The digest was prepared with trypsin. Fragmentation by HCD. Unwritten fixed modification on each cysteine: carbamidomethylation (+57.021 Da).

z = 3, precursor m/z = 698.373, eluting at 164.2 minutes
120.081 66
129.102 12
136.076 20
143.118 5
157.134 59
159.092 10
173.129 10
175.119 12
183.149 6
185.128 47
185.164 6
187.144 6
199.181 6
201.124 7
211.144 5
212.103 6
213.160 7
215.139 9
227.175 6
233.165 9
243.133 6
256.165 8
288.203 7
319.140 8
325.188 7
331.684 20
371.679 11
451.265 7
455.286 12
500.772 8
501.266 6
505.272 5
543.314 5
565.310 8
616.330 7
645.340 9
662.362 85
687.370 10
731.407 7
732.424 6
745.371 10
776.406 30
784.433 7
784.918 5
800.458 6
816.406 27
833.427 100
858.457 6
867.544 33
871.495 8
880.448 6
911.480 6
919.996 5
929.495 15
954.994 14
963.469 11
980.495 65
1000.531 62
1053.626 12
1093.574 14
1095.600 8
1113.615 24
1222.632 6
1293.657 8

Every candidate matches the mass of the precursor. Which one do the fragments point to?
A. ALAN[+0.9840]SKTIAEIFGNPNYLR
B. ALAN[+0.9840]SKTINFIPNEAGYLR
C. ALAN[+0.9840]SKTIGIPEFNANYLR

A, that is, ALAN[+0.9840]SKTIAEIFGNPNYLR.

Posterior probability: 99%
Ion assignments:
120.081 immonium F
136.076 immonium Y
157.134 a2
175.119 y1
185.128 b2
187.144 internal TI-CO
212.103 internal NP
215.139 internal TI
243.133 internal EI
256.165 b3
288.203 y2
319.140 internal FGN
331.684 y5++
451.265 y3
500.772 b10++
565.310 y4
645.340 y5-NH3
662.362 y5
687.370 b7
776.406 y6
800.458 b8
816.406 y7-NH3
833.427 y7
871.495 b9
954.994 y17++
963.469 y8-NH3
980.495 y8
1000.531 b10
1093.574 y9
1095.600 b11-H2O
1113.615 b11
1222.632 y10
1293.657 y11